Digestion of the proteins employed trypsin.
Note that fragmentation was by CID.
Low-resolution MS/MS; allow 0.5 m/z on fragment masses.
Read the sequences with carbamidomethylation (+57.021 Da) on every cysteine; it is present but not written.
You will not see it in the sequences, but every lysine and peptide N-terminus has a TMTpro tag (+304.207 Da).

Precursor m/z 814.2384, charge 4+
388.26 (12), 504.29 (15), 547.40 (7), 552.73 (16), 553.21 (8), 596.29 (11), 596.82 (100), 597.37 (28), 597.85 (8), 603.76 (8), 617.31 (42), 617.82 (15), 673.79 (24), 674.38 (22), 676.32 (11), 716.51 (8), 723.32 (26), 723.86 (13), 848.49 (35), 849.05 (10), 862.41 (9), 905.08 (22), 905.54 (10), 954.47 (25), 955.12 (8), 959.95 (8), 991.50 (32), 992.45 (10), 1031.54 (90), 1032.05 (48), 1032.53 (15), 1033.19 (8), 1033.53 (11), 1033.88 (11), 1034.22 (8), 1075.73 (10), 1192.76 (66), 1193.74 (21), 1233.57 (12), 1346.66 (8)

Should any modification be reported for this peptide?
No modification to report.

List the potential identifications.
EIEGEEIEIVLAKPPDKK (confident, 99%)

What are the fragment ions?
1192.76  y5
596.82  y5^2+
848.49  y7^2+ +AK
905.08  y8^2+ +L
954.47  y9^2+ +V
1075.73  y11^2+ +EI
547.40  b2 +EI
676.32  b3 +E
862.41  b5 +GE
991.50  b6 +E
552.73  b7^2+ +I
1233.57  b8 +E
617.31  b8^2+
1346.66  b9 +I
673.79  b9^2+
723.32  b10^2+ +V
1031.54  b13^2+ +LAK
992.45  b6 isotope
1193.74  y5 isotope